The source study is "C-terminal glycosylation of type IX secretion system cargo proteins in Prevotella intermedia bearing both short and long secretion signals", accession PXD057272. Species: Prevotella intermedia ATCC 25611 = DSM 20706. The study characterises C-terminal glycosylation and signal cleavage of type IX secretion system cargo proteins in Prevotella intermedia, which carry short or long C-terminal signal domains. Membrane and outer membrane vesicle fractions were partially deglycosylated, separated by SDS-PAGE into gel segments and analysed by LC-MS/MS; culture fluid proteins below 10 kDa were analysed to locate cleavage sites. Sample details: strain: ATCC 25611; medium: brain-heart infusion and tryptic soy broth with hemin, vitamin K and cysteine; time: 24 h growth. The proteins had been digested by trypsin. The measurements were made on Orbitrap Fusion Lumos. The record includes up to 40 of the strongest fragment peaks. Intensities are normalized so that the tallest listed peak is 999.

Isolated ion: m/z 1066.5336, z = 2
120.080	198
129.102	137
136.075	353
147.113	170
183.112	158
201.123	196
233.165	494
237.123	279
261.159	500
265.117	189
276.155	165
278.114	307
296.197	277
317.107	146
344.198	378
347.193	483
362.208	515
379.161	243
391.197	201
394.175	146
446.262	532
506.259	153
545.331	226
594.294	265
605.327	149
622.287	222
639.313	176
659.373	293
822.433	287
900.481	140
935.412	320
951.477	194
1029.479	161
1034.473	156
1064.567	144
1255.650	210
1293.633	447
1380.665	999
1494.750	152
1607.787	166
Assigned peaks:
- y1 +K, 147.113
- y2 +E, 276.155
- y3 +A, 347.193
- y4 +V, 446.262
- y5 +V, 545.331
- y6 +N, 659.373
- y7 +Y, 822.433
- y8 +E, 951.477
- y9 +I, 1064.567
- y12 +GGD, 1293.633
- y13 +S, 1380.665
- y15 +NI, 1607.787
- b2 +LF, 261.159
- b3 +T, 362.208
- b5 +YN, 639.313
- y1-H2O, 129.102
- b3-H2O, 344.198
- b5-NH3, 622.287
- a2, 233.165
- int TY-CO, 237.123
- int TY, 265.117
- int YN, 278.114
- int SGGD, 317.107
- int TYN, 379.161
- int YNI, 391.197
- Imm-F, 120.080
- Imm-Y, 136.075
Putative IDs:
#1 LFTYNISGGDIEYNVVAEK [99%]
Modifications: none; Matched intensity: 77%; Backbone bonds with an ion: 15 of 18; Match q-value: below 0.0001; Residues the ladder does not order: L1-F2, G8-D10
Looks chimeric with: VTLAYDDVLLSSSYVSGTNK (2+), giving b2 201.123, y5 506.259, y6 605.327, y10 1029.479, y12 1255.650